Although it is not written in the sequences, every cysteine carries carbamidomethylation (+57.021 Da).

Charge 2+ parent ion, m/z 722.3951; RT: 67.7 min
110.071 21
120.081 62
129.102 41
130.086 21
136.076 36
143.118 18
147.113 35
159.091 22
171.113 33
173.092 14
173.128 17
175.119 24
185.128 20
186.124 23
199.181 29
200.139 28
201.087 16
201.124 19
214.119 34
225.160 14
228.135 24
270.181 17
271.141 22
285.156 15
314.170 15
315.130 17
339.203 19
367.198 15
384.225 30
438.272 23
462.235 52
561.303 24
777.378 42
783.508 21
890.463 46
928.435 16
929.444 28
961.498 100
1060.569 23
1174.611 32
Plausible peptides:
1. LGVNVALSEVWEK, 99%
Mods: none; Molecular formula: C66H106N16O20; Explained intensity: 63%; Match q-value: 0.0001; Protein's organism: Dehalobacter restrictus; Measured neutral mass: 1442.776 Da
Assignments: {"147.113": "y1", "462.235": "y3", "561.303": "y4", "777.378": "y6", "890.463": "y7", "961.498": "y8", "1060.569": "y9", "1174.611": "y10", "171.113": "b2", "270.181": "b3", "384.225": "b4", "129.102": "y1-H2O", "130.086": "y1-NH3", "367.198": "b4-NH3", "143.118": "a2", "173.128": "internal-LS-CO", "185.128": "internal-AL", "186.124": "internal-VN-CO", "201.124": "internal-LS", "214.119": "internal-VN", "271.141": "internal-GVN", "285.156": "internal-NVA", "159.091": "imm W"}

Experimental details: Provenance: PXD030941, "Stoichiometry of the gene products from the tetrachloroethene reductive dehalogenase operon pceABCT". Organism: Dehalobacter restrictus. Enzyme used for proteolysis: trypsin. Instrument and fragmentation method: Orbitrap Exploris 480, HCD.